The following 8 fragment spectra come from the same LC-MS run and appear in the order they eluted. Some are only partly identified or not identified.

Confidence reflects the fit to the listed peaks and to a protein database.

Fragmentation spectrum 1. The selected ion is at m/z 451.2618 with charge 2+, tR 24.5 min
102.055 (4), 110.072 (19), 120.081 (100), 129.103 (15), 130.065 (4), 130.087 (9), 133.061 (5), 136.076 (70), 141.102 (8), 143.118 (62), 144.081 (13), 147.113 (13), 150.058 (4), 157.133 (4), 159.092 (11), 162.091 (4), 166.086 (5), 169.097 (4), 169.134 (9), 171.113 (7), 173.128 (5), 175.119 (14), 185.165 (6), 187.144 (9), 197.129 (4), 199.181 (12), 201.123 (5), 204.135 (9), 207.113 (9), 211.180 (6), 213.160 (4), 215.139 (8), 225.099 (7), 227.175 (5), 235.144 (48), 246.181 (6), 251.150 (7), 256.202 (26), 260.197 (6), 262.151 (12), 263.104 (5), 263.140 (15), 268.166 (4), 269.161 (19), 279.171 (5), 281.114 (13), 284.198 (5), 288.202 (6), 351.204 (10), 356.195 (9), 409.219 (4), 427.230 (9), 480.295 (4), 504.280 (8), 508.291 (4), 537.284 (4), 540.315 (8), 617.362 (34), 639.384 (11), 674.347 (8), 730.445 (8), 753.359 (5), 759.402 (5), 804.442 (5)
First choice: YVVLASHL - 0.90
PTMs: none
Bond coverage: 5 of 7
Organism: Saccharomyces cerevisiae
Measured neutral mass: 900.509 Da
Peptide ends: one end was not made by the enzyme
Peak assignments:
102.055 4 ?
110.072 19 imm H
120.081 100 ?
129.103 15 ?
130.065 4 ?
130.087 9 ?
133.061 5 ?
136.076 70 imm Y
141.102 8 ?
143.118 62 ?
144.081 13 ?
147.113 13 ?
150.058 4 ?
157.133 4 ?
159.092 11 ?
162.091 4 ?
166.086 5 ?
169.097 4 ?
169.134 9 ?
171.113 7 ?
173.128 5 ?
175.119 14 ?
185.165 6 ?
187.144 9 ?
197.129 4 ?
199.181 12 ?
201.123 5 ?
204.135 9 ?
207.113 9 ?
211.180 6 ?
213.160 4 ?
215.139 8 ?
225.099 7 ?
227.175 5 ?
235.144 48 a2+
246.181 6 ?
251.150 7 y2-H2O+
256.202 26 ?
260.197 6 ?
262.151 12 ?
263.104 5 ?
263.140 15 b2+
268.166 4 ?
269.161 19 y2+
279.171 5 ?
281.114 13 ?
284.198 5 int VLA
288.202 6 ?
351.204 10 ?
356.195 9 y3+
409.219 4 y4-H2O+
427.230 9 y4+
480.295 4 ?
504.280 8 ?
508.291 4 ?
537.284 4 ?
540.315 8 y5+
617.362 34 ?
639.384 11 y6+
674.347 8 ?
730.445 8 ?
753.359 5 ?
759.402 5 ?
804.442 5 ?

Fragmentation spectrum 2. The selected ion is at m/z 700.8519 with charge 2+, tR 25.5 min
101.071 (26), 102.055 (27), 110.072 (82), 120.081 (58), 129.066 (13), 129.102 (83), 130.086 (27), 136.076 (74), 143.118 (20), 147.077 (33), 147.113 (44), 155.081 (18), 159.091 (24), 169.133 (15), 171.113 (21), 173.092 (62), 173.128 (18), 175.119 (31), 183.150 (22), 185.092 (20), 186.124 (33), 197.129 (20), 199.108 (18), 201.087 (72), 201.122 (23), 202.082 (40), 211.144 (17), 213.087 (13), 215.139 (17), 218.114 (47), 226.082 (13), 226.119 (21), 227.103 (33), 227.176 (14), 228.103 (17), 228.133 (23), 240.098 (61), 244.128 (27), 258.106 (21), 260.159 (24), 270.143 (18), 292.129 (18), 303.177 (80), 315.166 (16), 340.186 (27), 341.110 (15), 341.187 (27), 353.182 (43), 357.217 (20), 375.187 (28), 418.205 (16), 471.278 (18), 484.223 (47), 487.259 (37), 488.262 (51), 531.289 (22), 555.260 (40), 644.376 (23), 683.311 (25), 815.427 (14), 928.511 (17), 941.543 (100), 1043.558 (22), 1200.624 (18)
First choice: AEGSDPSLLLDQR - 0.99
PTMs: none
Bond coverage: 8 of 12
Organism: Saccharomyces cerevisiae
Measured neutral mass: 1399.689 Da
Peptide ends: one end was not made by the enzyme
Peak assignments:
101.071 26 imm Q
102.055 27 imm E
110.072 82 ?
120.081 58 ?
129.066 13 ?
129.102 83 ?
130.086 27 ?
136.076 74 ?
143.118 20 ?
147.077 33 ?
147.113 44 ?
155.081 18 ?
159.091 24 ?
169.133 15 ?
171.113 21 ?
173.092 62 a2+
173.128 18 ?
175.119 31 y1+
183.150 22 ?
185.092 20 ?
186.124 33 ?
197.129 20 ?
199.108 18 ?
201.087 72 b2+
201.122 23 ?
202.082 40 ?
211.144 17 ?
213.087 13 ?
215.139 17 ?
218.114 47 ?
226.082 13 ?
226.119 21 ?
227.103 33 ?
227.176 14 ?
228.103 17 ?
228.133 23 ?
240.098 61 b3-H2O+
244.128 27 ?
258.106 21 b3+
260.159 24 ?
270.143 18 ?
292.129 18 ?
303.177 80 y2+
315.166 16 ?
340.186 27 ?
341.110 15 ?
341.187 27 ?
353.182 43 ?
357.217 20 ?
375.187 28 ?
418.205 16 y3+
471.278 18 y8++
484.223 47 ?
487.259 37 ?
488.262 51 ?
531.289 22 y4+
555.260 40 ?
644.376 23 y5+
683.311 25 ?
815.427 14 ?
928.511 17 ?
941.543 100 y8+
1043.558 22 ?
1200.624 18 y11+

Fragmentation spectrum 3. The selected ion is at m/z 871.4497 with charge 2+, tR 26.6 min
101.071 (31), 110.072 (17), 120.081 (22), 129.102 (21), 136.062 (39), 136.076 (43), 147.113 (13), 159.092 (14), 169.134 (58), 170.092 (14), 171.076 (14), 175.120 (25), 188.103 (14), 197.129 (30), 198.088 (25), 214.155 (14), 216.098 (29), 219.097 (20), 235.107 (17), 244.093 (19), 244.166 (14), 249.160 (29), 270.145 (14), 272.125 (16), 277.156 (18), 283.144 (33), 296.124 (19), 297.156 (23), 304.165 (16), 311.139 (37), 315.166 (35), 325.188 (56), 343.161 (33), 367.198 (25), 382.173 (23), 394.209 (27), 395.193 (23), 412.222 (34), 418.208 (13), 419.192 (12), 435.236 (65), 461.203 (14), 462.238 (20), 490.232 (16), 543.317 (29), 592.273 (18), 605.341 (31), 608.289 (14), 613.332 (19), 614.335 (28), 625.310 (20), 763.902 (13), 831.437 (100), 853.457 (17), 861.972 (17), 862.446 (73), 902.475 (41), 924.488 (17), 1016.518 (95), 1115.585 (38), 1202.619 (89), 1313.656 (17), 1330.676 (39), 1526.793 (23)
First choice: QSPVQSVNAPEGLPYR - 0.99
PTMs: none
Bond coverage: 10 of 15
Organism: Saccharomyces cerevisiae
Measured neutral mass: 1740.885 Da
Peptide ends: one end was not made by the enzyme
Peak assignments:
101.071 31 a1+
110.072 17 ?
120.081 22 ?
129.102 21 ?
136.062 39 ?
136.076 43 imm Y
147.113 13 ?
159.092 14 ?
169.134 58 int PV-CO
170.092 14 ?
171.076 14 ?
175.120 25 y1+
188.103 14 a2+
197.129 30 int PV
198.088 25 b2-H2O+
214.155 14 ?
216.098 29 b2+
219.097 20 ?
235.107 17 ?
244.093 19 ?
244.166 14 ?
249.160 29 ?
270.145 14 ?
272.125 16 ?
277.156 18 ?
283.144 33 ?
296.124 19 b3-NH3+
297.156 23 int VQS-H2O
304.165 16 ?
311.139 37 ?
315.166 35 int VQS
325.188 56 int PVQ
343.161 33 ?
367.198 25 ?
382.173 23 ?
394.209 27 b4-H2O+
395.193 23 b4-NH3+
412.222 34 b4+
418.208 13 y3-NH3+
419.192 12 ?
435.236 65 y3+
461.203 14 ?
462.238 20 ?
490.232 16 ?
543.317 29 ?
592.273 18 ?
605.341 31 y5+
608.289 14 ?
613.332 19 ?
614.335 28 ?
625.310 20 ?
763.902 13 y14++
831.437 100 y7+
853.457 17 ?
861.972 17 ?
862.446 73 precursor-H2O++
902.475 41 y8+
924.488 17 ?
1016.518 95 y9+
1115.585 38 y10+
1202.619 89 y11+
1313.656 17 y12-NH3+
1330.676 39 y12+
1526.793 23 y14+

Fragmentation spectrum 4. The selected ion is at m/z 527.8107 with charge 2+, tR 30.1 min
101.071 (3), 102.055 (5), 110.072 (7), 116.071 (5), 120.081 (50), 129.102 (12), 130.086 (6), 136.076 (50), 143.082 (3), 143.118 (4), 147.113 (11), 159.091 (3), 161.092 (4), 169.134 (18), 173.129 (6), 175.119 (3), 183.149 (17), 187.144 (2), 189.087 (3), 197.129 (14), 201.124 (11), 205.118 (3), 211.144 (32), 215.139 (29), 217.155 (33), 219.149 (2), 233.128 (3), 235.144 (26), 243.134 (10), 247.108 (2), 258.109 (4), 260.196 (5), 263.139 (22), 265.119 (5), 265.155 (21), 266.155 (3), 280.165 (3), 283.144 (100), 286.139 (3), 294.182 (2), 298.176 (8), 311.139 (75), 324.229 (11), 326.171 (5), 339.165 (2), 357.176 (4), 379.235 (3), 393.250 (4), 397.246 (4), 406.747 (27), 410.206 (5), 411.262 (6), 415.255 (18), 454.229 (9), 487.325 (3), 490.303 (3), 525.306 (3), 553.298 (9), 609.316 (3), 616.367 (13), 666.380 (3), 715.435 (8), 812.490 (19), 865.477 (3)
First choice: LEPVEQVLK - 0.99
PTMs: none
Bond coverage: 6 of 8
Measured neutral mass: 1053.607 Da
Peptide ends: one end was not made by the enzyme
Peak assignments:
101.071 3 imm Q
102.055 5 imm E
110.072 7 ?
116.071 5 ?
120.081 50 ?
129.102 12 y1-H2O+
130.086 6 y1-NH3+
136.076 50 ?
143.082 3 ?
143.118 4 ?
147.113 11 y1+
159.091 3 ?
161.092 4 ?
169.134 18 ?
173.129 6 ?
175.119 3 ?
183.149 17 ?
187.144 2 ?
189.087 3 ?
197.129 14 ?
201.124 11 ?
205.118 3 ?
211.144 32 ?
215.139 29 a2+
217.155 33 ?
219.149 2 ?
233.128 3 ?
235.144 26 ?
243.134 10 b2+
247.108 2 ?
258.109 4 ?
260.196 5 y2+
263.139 22 ?
265.119 5 ?
265.155 21 ?
266.155 3 ?
280.165 3 ?
283.144 100 ?
286.139 3 ?
294.182 2 ?
298.176 8 ?
311.139 75 ?
324.229 11 ?
326.171 5 ?
339.165 2 ?
357.176 4 ?
379.235 3 ?
393.250 4 ?
397.246 4 ?
406.747 27 y7++
410.206 5 ?
411.262 6 ?
415.255 18 ?
454.229 9 ?
487.325 3 y4+
490.303 3 ?
525.306 3 ?
553.298 9 ?
609.316 3 ?
616.367 13 y5+
666.380 3 ?
715.435 8 y6+
812.490 19 y7+
865.477 3 ?

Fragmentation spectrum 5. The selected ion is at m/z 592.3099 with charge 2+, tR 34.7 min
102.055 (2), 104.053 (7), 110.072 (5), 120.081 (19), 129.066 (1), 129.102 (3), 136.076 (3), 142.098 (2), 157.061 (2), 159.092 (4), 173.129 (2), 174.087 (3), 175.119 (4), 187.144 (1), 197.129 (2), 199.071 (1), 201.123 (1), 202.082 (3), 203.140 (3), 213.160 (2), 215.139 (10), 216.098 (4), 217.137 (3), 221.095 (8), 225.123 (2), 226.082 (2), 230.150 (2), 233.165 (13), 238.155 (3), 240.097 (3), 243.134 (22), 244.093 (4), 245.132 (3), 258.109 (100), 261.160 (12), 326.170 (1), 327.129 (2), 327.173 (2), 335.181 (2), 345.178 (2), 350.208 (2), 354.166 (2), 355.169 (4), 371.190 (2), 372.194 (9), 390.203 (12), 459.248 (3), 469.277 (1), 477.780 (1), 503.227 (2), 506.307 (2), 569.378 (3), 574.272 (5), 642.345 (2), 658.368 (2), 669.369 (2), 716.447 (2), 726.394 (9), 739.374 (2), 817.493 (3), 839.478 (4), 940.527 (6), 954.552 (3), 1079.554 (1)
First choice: NETLGYFIAR - 0.95
PTMs: none
Bond coverage: 6 of 9
Organism: Saccharomyces cerevisiae
Measured neutral mass: 1182.605 Da
Peptide ends: one end was not made by the enzyme
Peak assignments:
102.055 2 imm E
104.053 7 ?
110.072 5 ?
120.081 19 imm F
129.066 1 ?
129.102 3 ?
136.076 3 imm Y
142.098 2 ?
157.061 2 ?
159.092 4 ?
173.129 2 ?
174.087 3 ?
175.119 4 y1+
187.144 1 ?
197.129 2 ?
199.071 1 ?
201.123 1 ?
202.082 3 ?
203.140 3 ?
213.160 2 ?
215.139 10 ?
216.098 4 a2+
217.137 3 ?
221.095 8 ?
225.123 2 ?
226.082 2 b2-H2O+
230.150 2 ?
233.165 13 ?
238.155 3 ?
240.097 3 ?
243.134 22 ?
244.093 4 b2+
245.132 3 ?
258.109 100 ?
261.160 12 ?
326.170 1 ?
327.129 2 b3-H2O+
327.173 2 ?
335.181 2 ?
345.178 2 ?
350.208 2 ?
354.166 2 ?
355.169 4 ?
371.190 2 ?
372.194 9 ?
390.203 12 ?
459.248 3 ?
469.277 1 ?
477.780 1 ?
503.227 2 ?
506.307 2 y4+
569.378 3 ?
574.272 5 ?
642.345 2 ?
658.368 2 ?
669.369 2 y5+
716.447 2 ?
726.394 9 y6+
739.374 2 ?
817.493 3 ?
839.478 4 y7+
940.527 6 y8+
954.552 3 ?
1079.554 1 ?

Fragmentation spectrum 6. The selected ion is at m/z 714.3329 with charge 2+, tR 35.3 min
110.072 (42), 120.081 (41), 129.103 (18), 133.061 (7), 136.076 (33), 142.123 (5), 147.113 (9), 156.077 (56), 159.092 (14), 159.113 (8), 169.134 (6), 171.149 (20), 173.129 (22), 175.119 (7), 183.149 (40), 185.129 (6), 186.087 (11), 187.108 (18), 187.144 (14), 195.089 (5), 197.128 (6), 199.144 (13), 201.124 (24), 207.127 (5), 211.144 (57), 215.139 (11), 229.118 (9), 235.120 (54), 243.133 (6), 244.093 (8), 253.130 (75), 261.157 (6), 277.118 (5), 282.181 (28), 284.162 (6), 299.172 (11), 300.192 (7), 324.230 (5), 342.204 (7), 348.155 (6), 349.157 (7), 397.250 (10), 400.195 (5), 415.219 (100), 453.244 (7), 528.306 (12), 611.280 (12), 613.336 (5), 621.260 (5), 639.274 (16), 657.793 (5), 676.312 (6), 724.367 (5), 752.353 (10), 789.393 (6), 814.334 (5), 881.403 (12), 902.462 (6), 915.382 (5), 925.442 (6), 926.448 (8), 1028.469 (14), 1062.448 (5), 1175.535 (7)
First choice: LTDDGHLEFFPH - 0.99
PTMs: none
Bond coverage: 9 of 11
Organism: Saccharomyces cerevisiae
Measured neutral mass: 1426.651 Da
Peptide ends: one end was not made by the enzyme
Peak assignments:
110.072 42 imm H
120.081 41 imm F
129.103 18 ?
133.061 7 ?
136.076 33 ?
142.123 5 ?
147.113 9 ?
156.077 56 y1+
159.092 14 ?
159.113 8 ?
169.134 6 ?
171.149 20 ?
173.129 22 ?
175.119 7 ?
183.149 40 ?
185.129 6 ?
186.087 11 ?
187.108 18 ?
187.144 14 a2+
195.089 5 ?
197.128 6 b2-H2O+
199.144 13 ?
201.124 24 ?
207.127 5 ?
211.144 57 ?
215.139 11 b2+
229.118 9 ?
235.120 54 y2-H2O+
243.133 6 ?
244.093 8 ?
253.130 75 y2+
261.157 6 ?
277.118 5 ?
282.181 28 ?
284.162 6 ?
299.172 11 ?
300.192 7 ?
324.230 5 ?
342.204 7 ?
348.155 6 ?
349.157 7 ?
397.250 10 ?
400.195 5 y3+
415.219 100 ?
453.244 7 ?
528.306 12 ?
611.280 12 a6+
613.336 5 ?
621.260 5 b6-H2O+
639.274 16 b6+
657.793 5 y11++
676.312 6 y5+
724.367 5 a7+
752.353 10 b7+
789.393 6 y6+
814.334 5 ?
881.403 12 b8+
902.462 6 ?
915.382 5 ?
925.442 6 ?
926.448 8 y7+
1028.469 14 b9+
1062.448 5 ?
1175.535 7 b10+

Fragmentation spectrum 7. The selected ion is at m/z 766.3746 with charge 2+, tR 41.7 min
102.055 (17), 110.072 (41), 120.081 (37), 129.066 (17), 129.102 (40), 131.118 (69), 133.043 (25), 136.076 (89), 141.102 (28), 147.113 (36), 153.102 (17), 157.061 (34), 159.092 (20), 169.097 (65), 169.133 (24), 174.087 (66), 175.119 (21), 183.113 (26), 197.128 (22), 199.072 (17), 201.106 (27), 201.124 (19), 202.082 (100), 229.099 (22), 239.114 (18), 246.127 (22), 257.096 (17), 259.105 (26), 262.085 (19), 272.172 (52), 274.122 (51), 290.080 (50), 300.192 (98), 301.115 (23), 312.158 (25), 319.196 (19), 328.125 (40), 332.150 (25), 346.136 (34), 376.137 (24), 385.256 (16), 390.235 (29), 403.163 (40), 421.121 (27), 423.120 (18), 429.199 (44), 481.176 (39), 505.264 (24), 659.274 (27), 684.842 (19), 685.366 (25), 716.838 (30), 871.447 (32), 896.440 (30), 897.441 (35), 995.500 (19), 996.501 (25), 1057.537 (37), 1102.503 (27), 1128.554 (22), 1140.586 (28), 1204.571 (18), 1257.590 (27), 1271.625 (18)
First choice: VPMM(ox)SVDNAWIPR - 0.45; or VPMM(ox)SVDNAWLPR - 0.45
The I/L forms fit the peaks equally well.
Measured neutral mass: 1530.735 Da
Peak assignments (first sequence):
102.055 17 ?
110.072 41 ?
120.081 37 ?
129.066 17 ?
129.102 40 ?
131.118 69 ?
133.043 25 ?
136.076 89 ?
141.102 28 ?
147.113 36 ?
153.102 17 ?
157.061 34 ?
159.092 20 imm W
169.097 65 ?
169.133 24 a2+
174.087 66 ?
175.119 21 y1+
183.113 26 ?
197.128 22 b2+
199.072 17 ?
201.106 27 ?
201.124 19 ?
202.082 100 ?
229.099 22 ?
239.114 18 ?
246.127 22 ?
257.096 17 ?
259.105 26 ?
262.085 19 ?
272.172 52 y2+
274.122 51 ?
290.080 50 ?
300.192 98 ?
301.115 23 ?
312.158 25 ?
319.196 19 ?
328.125 40 ?
332.150 25 ?
346.136 34 ?
376.137 24 ?
385.256 16 y3+
390.235 29 ?
403.163 40 ?
421.121 27 ?
423.120 18 ?
429.199 44 ?
481.176 39 ?
505.264 24 ?
659.274 27 ?
684.842 19 y12-CH4SO++
685.366 25 ?
716.838 30 y12++
871.447 32 y7+
896.440 30 ?
897.441 35 ?
995.500 19 ?
996.501 25 ?
1057.537 37 y9+
1102.503 27 ?
1128.554 22 ?
1140.586 28 y10-CH4SO+
1204.571 18 y10+
1257.590 27 ?
1271.625 18 y11-CH4SO+

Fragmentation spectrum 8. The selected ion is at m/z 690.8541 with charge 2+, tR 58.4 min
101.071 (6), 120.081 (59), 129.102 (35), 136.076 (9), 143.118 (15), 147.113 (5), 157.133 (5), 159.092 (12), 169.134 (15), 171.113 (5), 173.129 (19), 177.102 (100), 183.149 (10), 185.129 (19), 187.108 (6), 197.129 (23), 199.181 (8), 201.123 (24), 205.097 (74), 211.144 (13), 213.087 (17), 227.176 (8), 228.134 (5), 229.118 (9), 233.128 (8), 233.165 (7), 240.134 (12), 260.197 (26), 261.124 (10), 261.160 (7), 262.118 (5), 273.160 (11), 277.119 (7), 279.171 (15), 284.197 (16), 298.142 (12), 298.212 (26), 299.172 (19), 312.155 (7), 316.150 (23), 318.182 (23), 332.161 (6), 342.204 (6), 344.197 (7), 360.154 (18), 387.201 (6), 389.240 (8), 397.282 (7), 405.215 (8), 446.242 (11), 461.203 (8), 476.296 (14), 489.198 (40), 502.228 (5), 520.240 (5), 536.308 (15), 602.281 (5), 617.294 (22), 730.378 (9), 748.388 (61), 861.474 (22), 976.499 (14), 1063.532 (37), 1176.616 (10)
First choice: GFLSDLPDFEKL - 0.99
PTMs: none
Bond coverage: 9 of 11
Organism: Saccharomyces cerevisiae
Measured neutral mass: 1379.694 Da
Peptide ends: one end was not made by the enzyme
Peak assignments:
101.071 6 ?
120.081 59 imm F
129.102 35 ?
136.076 9 ?
143.118 15 ?
147.113 5 ?
157.133 5 ?
159.092 12 ?
169.134 15 ?
171.113 5 ?
173.129 19 int LS-CO
177.102 100 a2+
183.149 10 int LP-CO
185.129 19 ?
187.108 6 ?
197.129 23 ?
199.181 8 ?
201.123 24 int LS
205.097 74 b2+
211.144 13 int LP
213.087 17 int PD
227.176 8 ?
228.134 5 ?
229.118 9 int DL
233.128 8 ?
233.165 7 int FL-CO
240.134 12 ?
260.197 26 y2+
261.124 10 ?
261.160 7 int FL
262.118 5 ?
273.160 11 ?
277.119 7 int FE
279.171 15 ?
284.197 16 ?
298.142 12 int LSD-H2O
298.212 26 ?
299.172 19 ?
312.155 7 ?
316.150 23 int LSD
318.182 23 b3+
332.161 6 ?
342.204 6 ?
344.197 7 ?
360.154 18 int PDF
387.201 6 b4-H2O+
389.240 8 y3+
397.282 7 ?
405.215 8 b4+
446.242 11 ?
461.203 8 ?
476.296 14 ?
489.198 40 int PDFE
502.228 5 b5-H2O+
520.240 5 b5+
536.308 15 y4+
602.281 5 ?
617.294 22 int PDFEK
730.378 9 b7+
748.388 61 y6+
861.474 22 y7+
976.499 14 y8+
1063.532 37 y9+
1176.616 10 y10+

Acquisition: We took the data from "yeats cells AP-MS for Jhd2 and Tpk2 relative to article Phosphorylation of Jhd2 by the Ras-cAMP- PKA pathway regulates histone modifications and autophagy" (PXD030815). The sample comes from Saccharomyces cerevisiae. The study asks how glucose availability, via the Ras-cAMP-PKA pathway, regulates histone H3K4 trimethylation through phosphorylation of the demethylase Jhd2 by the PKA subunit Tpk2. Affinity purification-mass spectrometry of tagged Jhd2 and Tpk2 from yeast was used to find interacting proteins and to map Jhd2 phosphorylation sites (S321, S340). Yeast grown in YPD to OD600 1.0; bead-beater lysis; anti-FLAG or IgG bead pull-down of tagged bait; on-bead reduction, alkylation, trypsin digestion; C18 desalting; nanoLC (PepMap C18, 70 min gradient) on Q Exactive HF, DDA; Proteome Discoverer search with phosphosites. Sample details: material: affinity-purified protein complexes from cell lysate; medium: YPD rich medium; time: grown to OD600 1.0; extract: anti-FLAG or IgG bead affinity purification, on-bead trypsin digest. Enzymatic digestion was performed using trypsin. The measurements used Q Exactive HF as the mass spectrometer and HCD for fragmentation.